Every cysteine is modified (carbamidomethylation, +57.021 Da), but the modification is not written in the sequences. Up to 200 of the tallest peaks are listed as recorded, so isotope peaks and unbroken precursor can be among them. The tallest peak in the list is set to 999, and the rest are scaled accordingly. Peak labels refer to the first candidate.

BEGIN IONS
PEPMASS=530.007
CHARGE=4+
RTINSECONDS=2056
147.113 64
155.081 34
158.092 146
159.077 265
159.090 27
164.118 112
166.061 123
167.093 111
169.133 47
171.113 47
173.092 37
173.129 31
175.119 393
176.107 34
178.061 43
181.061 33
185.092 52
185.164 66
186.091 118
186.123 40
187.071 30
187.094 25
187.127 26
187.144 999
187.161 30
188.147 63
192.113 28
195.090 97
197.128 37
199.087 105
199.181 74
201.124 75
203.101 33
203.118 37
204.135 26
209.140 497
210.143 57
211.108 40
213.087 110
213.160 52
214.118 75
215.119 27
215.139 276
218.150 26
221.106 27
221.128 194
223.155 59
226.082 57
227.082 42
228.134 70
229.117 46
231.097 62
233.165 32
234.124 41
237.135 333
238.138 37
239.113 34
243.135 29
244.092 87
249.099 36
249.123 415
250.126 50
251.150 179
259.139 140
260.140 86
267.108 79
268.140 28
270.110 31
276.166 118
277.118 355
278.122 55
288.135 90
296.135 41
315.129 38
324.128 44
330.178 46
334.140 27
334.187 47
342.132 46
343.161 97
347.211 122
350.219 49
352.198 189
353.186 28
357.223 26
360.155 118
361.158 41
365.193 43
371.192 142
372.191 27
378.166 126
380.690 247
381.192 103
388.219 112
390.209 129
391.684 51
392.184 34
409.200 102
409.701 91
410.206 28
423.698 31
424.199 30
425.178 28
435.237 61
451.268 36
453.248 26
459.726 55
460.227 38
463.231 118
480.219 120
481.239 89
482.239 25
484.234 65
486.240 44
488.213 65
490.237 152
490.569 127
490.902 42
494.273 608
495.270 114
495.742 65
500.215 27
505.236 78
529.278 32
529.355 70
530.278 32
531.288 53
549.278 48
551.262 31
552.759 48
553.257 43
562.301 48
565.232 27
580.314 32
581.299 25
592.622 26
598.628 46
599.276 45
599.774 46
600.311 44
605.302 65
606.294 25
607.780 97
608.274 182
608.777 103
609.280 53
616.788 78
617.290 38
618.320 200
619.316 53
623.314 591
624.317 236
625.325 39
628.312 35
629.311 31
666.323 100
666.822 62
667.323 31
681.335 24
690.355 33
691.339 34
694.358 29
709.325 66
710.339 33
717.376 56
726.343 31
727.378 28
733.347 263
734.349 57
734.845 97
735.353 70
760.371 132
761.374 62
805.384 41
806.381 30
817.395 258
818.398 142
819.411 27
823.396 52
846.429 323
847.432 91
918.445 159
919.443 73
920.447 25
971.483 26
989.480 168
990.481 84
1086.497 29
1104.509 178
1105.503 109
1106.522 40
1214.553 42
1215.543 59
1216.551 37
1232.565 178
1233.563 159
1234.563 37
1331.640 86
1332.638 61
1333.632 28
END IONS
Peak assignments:
y1	175.119
y2	276.166
y4	494.273
y5	623.314
y6	760.371
y6^2+	380.690
y7	817.395
y7^2+	409.200
y8	918.445
y8^2+	459.726
y9	989.480
y10	1104.509
y10^2+	552.759
y11	1232.565
y11^2+	616.788
y12	1331.640
y12^2+	666.323
y13^2+	734.845
y13^3+	490.237
b2	159.077
y1-17	158.092
y2-17	259.139
y3-17	330.178
y5-18	605.302
y5-17	606.294
y9-18^2+	486.240
y10-18	1086.497
y11-18	1214.553
y11-17	1215.543
y11-18^2+	607.780
y11-17^2+	608.274
y13-17^2+	726.343
b3-18	288.135
internal-TGH	296.135
internal-QDA	315.129
internal-GHE	324.128
internal-TIH-18	334.187
internal-VQD	343.161
internal-IHV	350.219
internal-TIH	352.198
internal-TFE-18	360.155
internal-HVQ	365.193
internal-TFE	378.166
internal-TGHE	425.178
internal-TIHV	451.268
internal-HVQD	480.219
internal-ETIH	481.239
internal-TFE-18 M+1	361.158
y6^2+ M+1	381.192
y7^2+ M+1	409.701
y7^2+ M+2	410.206
y8^2+ M+1	460.227
internal-ETIH M+1	482.239
y13^3+ M+1	490.569
y13^3+ M+2	490.902
y10^2+ M+1	553.257
y11-17^2+ M+1	608.777
y11-17^2+ M+2	609.280
y11^2+ M+1	617.290
y5 M+1	624.317
y5 M+2	625.325
y12^2+ M+1	666.822
y12^2+ M+2	667.323
y13^2+ M+1	735.353
y6 M+1	761.374
y7 M+1	818.398
y8 M+1	919.443
y8 M+2	920.447
y9 M+1	990.481
y11-17 M+1	1216.551
y11 M+1	1233.563
y11 M+2	1234.563
y12 M+1	1332.638
y12 M+2	1333.632
Interpretation: GTFETIHVQDATGHEFATR (high)
Calculated mass: 2115.9974 Da; Bonds covered: 13 of 18
Probable second peptide in the scan: TLLDIDNTR, charge 2, m/z 530.79; its peaks: b2 215.139, y3 390.209, y4 505.236, y5 618.320, y6 733.347, y7 846.429

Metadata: Digestion enzyme: trypsin. The peptide ions were fragmented by HCD.